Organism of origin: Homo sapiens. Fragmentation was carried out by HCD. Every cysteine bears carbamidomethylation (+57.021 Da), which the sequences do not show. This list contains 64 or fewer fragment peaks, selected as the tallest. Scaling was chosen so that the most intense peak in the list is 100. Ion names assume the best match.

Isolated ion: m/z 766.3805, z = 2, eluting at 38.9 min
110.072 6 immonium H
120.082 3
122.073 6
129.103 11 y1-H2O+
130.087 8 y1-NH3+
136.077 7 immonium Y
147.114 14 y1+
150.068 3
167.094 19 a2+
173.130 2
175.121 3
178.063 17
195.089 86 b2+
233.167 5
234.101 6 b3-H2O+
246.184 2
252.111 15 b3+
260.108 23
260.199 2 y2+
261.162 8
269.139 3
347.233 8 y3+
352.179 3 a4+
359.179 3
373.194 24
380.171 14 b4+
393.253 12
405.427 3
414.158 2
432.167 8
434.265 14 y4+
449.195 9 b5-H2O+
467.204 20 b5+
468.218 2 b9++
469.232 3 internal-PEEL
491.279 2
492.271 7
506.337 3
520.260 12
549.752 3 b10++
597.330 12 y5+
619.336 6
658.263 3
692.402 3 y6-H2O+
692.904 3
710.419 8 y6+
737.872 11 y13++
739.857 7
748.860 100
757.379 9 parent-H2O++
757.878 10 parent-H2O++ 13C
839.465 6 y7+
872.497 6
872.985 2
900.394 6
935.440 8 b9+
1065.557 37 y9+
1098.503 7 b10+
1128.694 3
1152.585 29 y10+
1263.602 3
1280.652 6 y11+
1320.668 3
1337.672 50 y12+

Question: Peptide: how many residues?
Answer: The peptide has 14 residues.

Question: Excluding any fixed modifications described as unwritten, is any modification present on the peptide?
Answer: Nope.

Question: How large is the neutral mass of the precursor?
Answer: Result 1530.746 Da; calc: (m/z − 1.00728) × 2.

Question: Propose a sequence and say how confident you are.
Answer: GHGQSPEELYSSLK (confident)

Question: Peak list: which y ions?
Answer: y1, y2, y3, y4, y5, y6, y7, y9, y10, y11, y12 and y13.

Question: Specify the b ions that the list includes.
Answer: b2, b3, b4, b5, b9 and b10.

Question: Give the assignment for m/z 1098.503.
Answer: m/z 1098.503 is due to b10+, that is, the first 10 residues (GHGQSPEELY), charge 1+.

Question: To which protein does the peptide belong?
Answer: tRNA (guanine(10)-N(2))-methyltransferase TRMT11 (TRMT11, Q7Z4G4), residues 78 to 91.